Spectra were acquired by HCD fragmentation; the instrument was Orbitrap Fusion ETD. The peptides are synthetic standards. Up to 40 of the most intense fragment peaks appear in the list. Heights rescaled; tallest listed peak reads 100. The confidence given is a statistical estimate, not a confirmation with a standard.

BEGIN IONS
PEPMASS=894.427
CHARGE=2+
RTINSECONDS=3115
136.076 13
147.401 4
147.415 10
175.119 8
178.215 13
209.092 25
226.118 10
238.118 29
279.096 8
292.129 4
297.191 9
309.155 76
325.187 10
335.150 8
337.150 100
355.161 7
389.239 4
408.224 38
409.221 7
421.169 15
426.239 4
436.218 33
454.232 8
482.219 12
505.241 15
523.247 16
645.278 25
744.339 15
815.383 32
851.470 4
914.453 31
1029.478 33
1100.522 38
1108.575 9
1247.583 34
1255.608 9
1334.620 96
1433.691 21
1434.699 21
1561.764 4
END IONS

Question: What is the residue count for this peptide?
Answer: 16 residues.

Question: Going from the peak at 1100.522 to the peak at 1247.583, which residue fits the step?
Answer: The difference is 147.061, which corresponds to phenylalanine (F), residue mass 147.068.

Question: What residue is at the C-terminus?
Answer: Arginine, written R.

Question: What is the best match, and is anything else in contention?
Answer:
* EPGAVSFADVAVYFC(cam)R | 99%

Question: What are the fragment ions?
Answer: 175.12 y1, 335.15 y2, 482.22 y3, 645.28 y4, 744.34 y5, 815.38 y6, 914.45 y7, 1029.48 y8, 1100.52 y9, 1247.58 y10, 1334.62 y11, 1433.69 y12, 1561.76 y14, 355.16 b4, 454.23 b5, 209.09 b2-H2O, 337.15 b4-H2O, 436.22 b5-H2O, 523.25 b6-H2O, 426.24 a5, 226.12 internal-PGA, 325.19 internal-PGAV, 421.17 internal-SFAD, 136.08 Imm-Y, 1434.70 y12 13C

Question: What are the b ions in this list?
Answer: b4 and b5.

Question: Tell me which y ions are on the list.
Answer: y1, y2, y3, y4, y5, y6, y7, y8, y9, y10, y11, y12 and y14.